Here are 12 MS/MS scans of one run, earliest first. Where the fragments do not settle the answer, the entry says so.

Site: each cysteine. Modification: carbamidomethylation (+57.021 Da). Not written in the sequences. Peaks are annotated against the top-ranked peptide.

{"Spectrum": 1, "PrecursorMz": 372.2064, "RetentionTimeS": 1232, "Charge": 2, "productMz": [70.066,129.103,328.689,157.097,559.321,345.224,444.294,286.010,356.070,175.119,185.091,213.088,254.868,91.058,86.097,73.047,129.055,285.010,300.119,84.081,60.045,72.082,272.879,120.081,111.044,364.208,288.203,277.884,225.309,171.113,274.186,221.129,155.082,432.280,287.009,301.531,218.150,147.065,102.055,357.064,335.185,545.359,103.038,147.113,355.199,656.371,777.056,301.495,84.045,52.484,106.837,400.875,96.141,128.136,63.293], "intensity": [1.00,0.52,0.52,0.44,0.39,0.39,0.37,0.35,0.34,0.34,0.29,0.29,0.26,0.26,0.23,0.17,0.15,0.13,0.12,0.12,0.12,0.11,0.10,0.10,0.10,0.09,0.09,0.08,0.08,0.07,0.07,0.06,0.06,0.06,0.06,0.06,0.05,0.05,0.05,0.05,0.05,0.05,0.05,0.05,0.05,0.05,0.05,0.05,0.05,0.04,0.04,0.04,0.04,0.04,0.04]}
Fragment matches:
70.066: immonium P
328.689: y_6^2+
157.097: a_2
559.321: y_5
175.119: y_1
185.091: b_2
60.045: a_1
72.082: immonium V
274.186: y_2
355.199: b_4
656.371: y_6
Top candidate: SPAVDVR 0.65

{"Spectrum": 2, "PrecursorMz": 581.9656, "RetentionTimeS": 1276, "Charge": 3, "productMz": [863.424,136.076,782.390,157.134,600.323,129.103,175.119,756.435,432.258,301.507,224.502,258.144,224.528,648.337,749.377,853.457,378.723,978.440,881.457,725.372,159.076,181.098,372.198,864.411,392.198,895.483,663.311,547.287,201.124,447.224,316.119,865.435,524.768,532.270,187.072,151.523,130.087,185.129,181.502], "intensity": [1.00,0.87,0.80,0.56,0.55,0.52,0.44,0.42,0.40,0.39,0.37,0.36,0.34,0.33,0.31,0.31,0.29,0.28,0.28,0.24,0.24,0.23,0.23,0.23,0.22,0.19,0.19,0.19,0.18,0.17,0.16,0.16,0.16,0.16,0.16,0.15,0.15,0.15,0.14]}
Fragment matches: no ion series assigned
Top candidate: unassigned

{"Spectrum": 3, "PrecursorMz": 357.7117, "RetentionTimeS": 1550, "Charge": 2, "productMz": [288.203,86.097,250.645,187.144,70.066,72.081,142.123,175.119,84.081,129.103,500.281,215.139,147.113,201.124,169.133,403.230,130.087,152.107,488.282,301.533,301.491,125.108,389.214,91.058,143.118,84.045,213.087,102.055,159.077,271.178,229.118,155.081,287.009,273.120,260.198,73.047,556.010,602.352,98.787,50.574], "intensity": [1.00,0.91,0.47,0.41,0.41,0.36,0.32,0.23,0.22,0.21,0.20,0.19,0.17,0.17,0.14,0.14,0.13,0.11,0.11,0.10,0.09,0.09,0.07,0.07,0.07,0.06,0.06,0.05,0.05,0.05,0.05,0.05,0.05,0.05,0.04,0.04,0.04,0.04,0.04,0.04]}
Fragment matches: no ion series assigned
Top candidate: none found

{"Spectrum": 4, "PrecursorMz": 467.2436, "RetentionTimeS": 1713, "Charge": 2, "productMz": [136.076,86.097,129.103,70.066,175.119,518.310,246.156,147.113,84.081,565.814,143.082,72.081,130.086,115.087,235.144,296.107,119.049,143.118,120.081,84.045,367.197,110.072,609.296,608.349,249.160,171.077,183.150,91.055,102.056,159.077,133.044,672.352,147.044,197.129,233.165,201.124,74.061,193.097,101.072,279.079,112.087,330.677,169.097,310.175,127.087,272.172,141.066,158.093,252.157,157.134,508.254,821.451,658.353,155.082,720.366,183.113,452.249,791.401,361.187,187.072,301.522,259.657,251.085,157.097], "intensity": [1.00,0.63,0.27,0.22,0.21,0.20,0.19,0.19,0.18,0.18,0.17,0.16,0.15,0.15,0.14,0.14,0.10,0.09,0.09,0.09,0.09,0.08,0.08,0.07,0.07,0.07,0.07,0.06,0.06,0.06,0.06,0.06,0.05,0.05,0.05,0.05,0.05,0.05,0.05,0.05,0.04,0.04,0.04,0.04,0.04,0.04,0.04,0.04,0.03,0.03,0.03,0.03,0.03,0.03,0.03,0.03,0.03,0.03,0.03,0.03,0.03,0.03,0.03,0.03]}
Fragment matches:
70.066: immonium P
175.119: y_1
518.310: y_4
143.082: b_2
72.081: immonium V
115.087: a_2
120.081: immonium F
112.087: immonium R-NH3
158.093: y_1-NH3
720.366: y_6
791.401: y_7
259.657: y_4^2+
Top candidate: AAASDPVFR 0.55

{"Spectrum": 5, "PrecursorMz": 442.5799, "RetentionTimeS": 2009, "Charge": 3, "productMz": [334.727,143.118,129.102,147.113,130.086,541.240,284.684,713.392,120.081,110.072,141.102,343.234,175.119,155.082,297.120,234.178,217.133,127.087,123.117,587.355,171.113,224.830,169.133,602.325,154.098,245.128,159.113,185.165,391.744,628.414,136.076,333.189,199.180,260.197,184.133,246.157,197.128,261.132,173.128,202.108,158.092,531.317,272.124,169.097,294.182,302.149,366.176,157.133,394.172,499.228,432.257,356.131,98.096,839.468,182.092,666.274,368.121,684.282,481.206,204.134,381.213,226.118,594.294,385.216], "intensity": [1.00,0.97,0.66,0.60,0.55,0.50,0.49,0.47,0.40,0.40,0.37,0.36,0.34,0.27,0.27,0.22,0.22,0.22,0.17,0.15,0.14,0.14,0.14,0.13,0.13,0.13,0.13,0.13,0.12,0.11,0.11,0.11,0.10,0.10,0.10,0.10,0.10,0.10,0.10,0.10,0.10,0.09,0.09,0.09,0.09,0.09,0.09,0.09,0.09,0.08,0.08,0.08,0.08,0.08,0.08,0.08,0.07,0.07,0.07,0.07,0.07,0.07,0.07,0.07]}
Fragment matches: no ion series assigned
Top candidate: unassigned

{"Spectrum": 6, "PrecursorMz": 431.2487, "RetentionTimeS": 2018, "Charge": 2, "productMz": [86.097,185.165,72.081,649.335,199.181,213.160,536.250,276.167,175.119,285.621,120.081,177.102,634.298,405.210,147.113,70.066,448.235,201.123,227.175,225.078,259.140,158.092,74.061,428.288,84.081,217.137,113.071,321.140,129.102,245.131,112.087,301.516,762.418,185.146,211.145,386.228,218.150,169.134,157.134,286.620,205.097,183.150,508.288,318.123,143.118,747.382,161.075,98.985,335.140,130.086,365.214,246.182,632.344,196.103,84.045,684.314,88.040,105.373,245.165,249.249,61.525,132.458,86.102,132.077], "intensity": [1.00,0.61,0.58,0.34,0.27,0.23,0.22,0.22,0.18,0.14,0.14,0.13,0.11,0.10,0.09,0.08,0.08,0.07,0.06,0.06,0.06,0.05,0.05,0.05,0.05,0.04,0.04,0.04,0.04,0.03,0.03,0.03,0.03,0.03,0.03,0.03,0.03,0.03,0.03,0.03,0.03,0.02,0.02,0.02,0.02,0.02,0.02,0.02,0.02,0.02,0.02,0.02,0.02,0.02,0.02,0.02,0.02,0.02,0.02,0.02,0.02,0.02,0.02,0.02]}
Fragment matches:
86.097: immonium L/I
185.165: a_2
72.081: immonium V
649.335: y_5
199.181: int(LI-CO)
213.160: b_2
536.250: y_4
276.167: y_2
175.119: y_1
405.210: y_3
227.175: int(LI)
259.140: y_2-NH3
158.092: y_1-NH3
74.061: immonium T
217.137: int(IM-CO)
245.131: int(IM)
112.087: immonium R-NH3
762.418: y_6
84.045: immonium E-H2O
Top candidate: VLIMETR 0.90
Chemical formula: C37H68N10O11S

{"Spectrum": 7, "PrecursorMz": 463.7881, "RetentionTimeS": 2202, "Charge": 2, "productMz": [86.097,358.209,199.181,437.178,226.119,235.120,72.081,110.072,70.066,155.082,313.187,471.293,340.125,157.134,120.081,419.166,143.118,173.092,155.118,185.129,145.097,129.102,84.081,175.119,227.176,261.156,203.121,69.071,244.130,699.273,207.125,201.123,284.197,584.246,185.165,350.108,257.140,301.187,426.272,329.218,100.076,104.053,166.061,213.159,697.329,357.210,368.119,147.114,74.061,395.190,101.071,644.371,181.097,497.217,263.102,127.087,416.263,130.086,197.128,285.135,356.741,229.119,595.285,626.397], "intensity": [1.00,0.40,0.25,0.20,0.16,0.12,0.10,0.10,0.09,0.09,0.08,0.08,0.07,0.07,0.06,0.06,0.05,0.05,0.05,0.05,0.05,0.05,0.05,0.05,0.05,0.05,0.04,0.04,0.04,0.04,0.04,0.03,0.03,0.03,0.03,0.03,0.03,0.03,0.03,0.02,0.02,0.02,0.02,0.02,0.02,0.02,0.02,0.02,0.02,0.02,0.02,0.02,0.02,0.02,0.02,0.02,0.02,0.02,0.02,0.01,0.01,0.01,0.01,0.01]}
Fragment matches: no ion series assigned
Top candidate: no reliable match

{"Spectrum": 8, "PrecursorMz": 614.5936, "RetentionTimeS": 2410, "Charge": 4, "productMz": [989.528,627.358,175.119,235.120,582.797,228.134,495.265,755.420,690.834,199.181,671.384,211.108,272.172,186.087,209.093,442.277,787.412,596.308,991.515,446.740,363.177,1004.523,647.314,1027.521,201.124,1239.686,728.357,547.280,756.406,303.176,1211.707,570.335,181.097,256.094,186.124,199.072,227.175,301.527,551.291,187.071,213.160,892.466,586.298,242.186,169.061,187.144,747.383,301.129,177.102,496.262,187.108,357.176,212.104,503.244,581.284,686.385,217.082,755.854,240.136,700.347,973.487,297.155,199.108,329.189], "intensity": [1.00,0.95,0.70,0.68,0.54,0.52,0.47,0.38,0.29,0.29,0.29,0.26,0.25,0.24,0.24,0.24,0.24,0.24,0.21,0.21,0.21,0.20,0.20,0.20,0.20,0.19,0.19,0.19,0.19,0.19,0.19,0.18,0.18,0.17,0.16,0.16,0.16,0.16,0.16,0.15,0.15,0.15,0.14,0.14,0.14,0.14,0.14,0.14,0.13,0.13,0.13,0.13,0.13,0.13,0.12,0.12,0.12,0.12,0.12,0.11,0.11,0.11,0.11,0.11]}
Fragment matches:
989.528: y_8
627.358: y_5
175.119: y_1
228.134: b_2
495.265: y_8^2+
755.420: y_6
211.108: b_2-NH3
446.740: y_7^2+
363.177: int(PHQ)
892.466: y_7
357.176: b_3
686.385: y_12-H2O^2+
Top candidate: VQELLREPTSTLVPHQPQQVR 0.90
Chemical formula: C107H179N33O33

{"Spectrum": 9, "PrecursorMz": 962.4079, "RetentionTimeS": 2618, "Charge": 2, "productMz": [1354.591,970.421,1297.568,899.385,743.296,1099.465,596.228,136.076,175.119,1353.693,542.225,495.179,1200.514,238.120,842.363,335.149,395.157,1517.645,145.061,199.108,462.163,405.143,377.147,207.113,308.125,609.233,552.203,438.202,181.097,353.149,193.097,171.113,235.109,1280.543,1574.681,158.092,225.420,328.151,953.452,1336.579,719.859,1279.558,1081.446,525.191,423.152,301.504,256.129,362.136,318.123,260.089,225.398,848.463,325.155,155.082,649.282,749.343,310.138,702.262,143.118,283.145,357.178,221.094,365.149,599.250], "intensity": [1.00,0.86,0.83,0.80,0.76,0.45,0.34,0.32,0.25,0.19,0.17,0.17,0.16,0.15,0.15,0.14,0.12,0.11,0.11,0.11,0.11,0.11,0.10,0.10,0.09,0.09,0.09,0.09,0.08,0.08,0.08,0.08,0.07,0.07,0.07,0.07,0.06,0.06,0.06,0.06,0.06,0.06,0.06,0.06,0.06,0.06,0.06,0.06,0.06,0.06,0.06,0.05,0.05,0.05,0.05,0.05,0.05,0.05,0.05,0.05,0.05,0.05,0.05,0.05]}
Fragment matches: no ion series assigned
Top candidate: none found

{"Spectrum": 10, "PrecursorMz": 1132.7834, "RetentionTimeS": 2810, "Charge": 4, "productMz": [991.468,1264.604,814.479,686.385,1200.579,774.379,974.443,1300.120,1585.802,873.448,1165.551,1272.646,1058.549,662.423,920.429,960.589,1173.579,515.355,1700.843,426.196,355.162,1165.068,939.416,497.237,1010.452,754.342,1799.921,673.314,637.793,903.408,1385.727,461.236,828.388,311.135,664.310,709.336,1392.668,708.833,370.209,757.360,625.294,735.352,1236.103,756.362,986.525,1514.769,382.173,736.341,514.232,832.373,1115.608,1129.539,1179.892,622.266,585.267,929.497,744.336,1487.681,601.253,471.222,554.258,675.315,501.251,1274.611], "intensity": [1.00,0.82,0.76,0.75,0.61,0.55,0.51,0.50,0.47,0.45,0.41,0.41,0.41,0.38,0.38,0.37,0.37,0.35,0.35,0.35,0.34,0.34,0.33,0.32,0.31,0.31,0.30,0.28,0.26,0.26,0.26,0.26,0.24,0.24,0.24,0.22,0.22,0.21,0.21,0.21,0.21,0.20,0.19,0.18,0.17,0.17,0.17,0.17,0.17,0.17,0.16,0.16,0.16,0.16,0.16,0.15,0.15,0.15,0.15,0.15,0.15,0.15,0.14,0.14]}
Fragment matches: no ion series assigned
Top candidate: not identified

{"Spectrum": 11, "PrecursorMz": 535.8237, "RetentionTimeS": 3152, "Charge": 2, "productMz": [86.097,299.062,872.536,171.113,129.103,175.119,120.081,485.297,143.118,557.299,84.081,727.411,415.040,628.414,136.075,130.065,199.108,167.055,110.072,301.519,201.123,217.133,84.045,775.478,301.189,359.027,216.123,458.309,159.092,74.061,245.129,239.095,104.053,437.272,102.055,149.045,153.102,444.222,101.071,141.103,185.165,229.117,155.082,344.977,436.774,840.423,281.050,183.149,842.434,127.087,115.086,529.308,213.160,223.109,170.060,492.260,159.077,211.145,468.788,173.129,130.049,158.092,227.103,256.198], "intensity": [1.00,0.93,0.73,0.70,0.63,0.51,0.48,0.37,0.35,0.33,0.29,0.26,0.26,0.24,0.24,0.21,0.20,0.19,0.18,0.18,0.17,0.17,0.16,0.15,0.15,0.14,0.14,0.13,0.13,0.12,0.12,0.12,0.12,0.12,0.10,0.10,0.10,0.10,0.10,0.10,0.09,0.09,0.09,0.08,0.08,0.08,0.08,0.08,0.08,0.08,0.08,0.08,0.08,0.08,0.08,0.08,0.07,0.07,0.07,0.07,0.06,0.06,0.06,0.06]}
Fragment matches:
86.097: immonium L/I
872.536: y_8
171.113: a_2
175.119: y_1
120.081: immonium F
485.297: y_9^2+
628.414: y_6
199.108: b_2
775.478: y_7
458.309: y_4
74.061: a_1
436.774: y_8^2+
158.092: y_1-NH3
Top candidate: TPPFAVAVLR 0.95
Chemical formula: C51H83N13O12

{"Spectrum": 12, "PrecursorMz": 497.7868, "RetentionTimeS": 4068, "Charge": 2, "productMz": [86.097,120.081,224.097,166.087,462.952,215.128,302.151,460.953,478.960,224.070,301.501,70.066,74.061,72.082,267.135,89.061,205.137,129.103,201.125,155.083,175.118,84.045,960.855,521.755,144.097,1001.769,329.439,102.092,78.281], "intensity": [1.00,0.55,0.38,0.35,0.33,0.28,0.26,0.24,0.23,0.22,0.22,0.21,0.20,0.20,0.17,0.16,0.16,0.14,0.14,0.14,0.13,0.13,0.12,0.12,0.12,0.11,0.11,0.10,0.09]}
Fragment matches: no ion series assigned
Top candidate: unassigned

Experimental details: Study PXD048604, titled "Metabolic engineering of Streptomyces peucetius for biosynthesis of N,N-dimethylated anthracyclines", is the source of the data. Species: Streptomyces peucetius subsp. caesius. The digestion used trypsin. For these measurements the instrument was Q Exactive HF and fragmentation was done by HCD.